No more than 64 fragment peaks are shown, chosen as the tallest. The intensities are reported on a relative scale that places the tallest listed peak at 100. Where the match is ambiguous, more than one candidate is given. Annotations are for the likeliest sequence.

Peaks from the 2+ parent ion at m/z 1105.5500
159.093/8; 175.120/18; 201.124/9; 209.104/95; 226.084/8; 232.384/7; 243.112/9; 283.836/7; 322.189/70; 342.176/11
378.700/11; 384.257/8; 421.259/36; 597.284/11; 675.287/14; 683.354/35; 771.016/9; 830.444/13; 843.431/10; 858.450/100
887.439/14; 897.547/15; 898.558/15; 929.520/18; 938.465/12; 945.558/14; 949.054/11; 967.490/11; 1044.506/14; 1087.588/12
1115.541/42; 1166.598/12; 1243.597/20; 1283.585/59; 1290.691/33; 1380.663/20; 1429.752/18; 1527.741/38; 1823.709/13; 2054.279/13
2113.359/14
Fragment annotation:
* 175.120 = y1
* 209.104 = b2
* 322.189 = b3
* 421.259 = b4
* 683.354 = b6
* 858.450 = y7
* 967.490 = b8
* 1044.506 = y9
* 1115.541 = y10
* 1243.597 = y11
* 1380.663 = y12
* 1527.741 = y13
Likeliest peptide: AHIVFDFHQAADGIQEQQR
How sure: 90%
Next best: -
PTMs: none
Chemical formula: C97H144N30O30
Calculated monoisotopic mass: 2209.0665 Da
Explained intensity: 55%
Bond coverage: 10 of 18

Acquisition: Organism of origin: Homo sapiens. The sample: material: colon mucosa biopsy (sigmoid); clinical group: ulcerative colitis (non-inflamed tissue); method: nanoLC C18, Q Exactive Plus, positive DDA, label-free. The proteins had been digested by trypsin. Fragmentation was done with HCD.